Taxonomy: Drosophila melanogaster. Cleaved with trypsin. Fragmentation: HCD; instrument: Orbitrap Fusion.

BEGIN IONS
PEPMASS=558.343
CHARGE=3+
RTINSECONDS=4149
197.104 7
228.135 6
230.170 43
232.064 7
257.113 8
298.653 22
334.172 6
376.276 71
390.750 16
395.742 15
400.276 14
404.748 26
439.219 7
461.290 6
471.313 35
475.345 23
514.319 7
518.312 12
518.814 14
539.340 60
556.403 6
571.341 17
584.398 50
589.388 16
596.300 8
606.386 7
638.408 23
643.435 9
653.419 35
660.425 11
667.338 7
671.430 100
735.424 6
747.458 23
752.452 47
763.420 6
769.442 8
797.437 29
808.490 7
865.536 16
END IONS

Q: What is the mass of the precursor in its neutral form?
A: From (m/z − 1.00728) × 3 we get 1672.007 Da.

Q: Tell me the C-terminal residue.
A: Lysine (K)

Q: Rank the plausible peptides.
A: [TMT6plex]-GIALSHLNVYK[TMT6plex]
Assignment confidence: 0.99

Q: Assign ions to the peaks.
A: 228.135 [internal-LN]; 230.170 [intact tag]; 376.276 [y1]; 395.742 [b6-H2O^2+]; 400.276 [b2]; 404.748 [b6^2+]; 461.290 [b7^2+]; 471.313 [b3]; 518.312 [b8^2+]; 518.814 [b8^2+ isotope]; 539.340 [y2]; 556.403 [a4]; 584.398 [b4]; 638.408 [y3]; 643.435 [a5]; 653.419 [b5-H2O]; 671.430 [b5]; 735.424 [y4-NH3]; 752.452 [y4]; 808.490 [b6]; 865.536 [y5]

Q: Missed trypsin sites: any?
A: The peptide contains none.